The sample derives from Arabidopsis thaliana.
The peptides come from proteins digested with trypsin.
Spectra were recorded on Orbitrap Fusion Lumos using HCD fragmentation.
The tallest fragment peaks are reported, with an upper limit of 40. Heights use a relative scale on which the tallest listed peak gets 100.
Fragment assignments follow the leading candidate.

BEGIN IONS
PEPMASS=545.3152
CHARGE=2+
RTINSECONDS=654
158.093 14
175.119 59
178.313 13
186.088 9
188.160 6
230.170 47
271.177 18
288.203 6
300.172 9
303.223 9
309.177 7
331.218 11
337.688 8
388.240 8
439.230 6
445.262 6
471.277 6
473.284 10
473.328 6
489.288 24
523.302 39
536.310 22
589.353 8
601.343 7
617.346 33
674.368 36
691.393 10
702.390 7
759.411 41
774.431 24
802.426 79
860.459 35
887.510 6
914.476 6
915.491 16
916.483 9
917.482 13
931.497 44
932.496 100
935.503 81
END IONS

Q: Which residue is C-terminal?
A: Arginine, i.e. R.

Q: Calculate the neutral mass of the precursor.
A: The m/z less the proton mass (1.00728), all multiplied by 2, is 1088.616 Da.

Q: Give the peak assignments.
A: 802.426 -> b6 | 175.119 -> y1 | 230.170 -> cleaved tag | 759.411 -> y7 | 674.368 -> b5 | 617.346 -> b4 | 489.288 -> b3 | 774.431 -> a6 | 536.310 -> parent-18^2 | 271.177 -> y2-17 | 158.093 -> y1-17 | 331.218 -> b1 | 473.284 -> y4 | 186.088 -> internal-QG | 303.223 -> a1 | 388.240 -> b2 | 589.353 -> a4 | 601.343 -> y5 | 702.390 -> y6 | 288.203 -> y2 | 471.277 -> b3-18

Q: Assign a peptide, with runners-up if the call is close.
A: [TMT6plex]-TGTQGQIR
Est. probability: 99%
Other possibilities: n/a

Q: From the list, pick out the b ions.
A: b1, b2, b3, b4, b5 and b6.

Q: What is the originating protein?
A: Peroxidase 32 (PER32, Q9LHB9), residues 320 to 327 (not unique: other genes encoding it, 9).

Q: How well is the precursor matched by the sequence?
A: Compared with the calculated m/z (545.3143), the error amounts to +1.6 ppm.